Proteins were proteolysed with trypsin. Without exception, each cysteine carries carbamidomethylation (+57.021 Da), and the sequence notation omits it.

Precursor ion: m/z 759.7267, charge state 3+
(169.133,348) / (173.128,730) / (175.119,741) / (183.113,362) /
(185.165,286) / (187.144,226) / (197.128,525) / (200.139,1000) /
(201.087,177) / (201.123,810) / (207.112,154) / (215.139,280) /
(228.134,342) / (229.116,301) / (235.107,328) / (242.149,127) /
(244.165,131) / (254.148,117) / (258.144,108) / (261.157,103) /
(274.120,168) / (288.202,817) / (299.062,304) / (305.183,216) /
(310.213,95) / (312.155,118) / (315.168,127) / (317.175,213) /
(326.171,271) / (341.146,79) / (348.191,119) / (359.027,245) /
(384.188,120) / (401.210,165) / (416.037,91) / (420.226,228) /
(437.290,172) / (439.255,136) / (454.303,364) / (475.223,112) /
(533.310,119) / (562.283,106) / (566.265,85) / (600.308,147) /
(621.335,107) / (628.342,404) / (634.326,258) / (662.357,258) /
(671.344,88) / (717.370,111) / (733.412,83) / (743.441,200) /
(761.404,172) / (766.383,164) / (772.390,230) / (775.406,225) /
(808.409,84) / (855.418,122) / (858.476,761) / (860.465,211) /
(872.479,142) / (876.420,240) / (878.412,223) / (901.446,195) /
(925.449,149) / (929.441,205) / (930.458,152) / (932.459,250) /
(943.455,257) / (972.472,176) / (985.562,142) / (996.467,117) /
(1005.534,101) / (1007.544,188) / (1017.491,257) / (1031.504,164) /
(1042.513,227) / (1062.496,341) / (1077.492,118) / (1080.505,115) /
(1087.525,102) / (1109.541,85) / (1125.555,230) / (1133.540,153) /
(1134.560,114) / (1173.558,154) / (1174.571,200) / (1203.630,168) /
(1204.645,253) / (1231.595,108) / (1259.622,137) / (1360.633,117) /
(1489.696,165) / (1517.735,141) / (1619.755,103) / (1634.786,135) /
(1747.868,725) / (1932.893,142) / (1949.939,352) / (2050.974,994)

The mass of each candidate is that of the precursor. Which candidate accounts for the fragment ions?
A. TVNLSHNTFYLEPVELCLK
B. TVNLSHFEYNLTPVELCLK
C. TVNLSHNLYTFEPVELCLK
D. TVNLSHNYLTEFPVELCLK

The answer is D, TVNLSHNYLTEFPVELCLK. Series b and y, matched ions: 9 for A, 8 for B, 10 for C and 12 for D.

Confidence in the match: 99%
Assignments: 420.226 y3 +CLK, 533.310 y4 +L, 662.357 y5 +E, 858.476 y7 +PV, 1005.534 y8 +F, 925.449 y15 2+, 201.123 b2 +TV, 315.168 b3 +N, 766.383 b7, 929.441 b8 +Y, 1042.513 b9 +L, 808.409 b14 2+, 183.113 b2-H2O, 634.326 b6-H2O, 1125.555 b10-H2O, 173.128 a2, 901.446 a8, 326.171 internal PVE, 439.255 internal PVEL
Likely co-fragmented peptide: NLTSDLDSLRETLEEEQSAK (3+), giving 228.134 b2, 305.183 y3, 562.283 y5, 1634.786 y14, 1747.868 y15, 2050.974 y18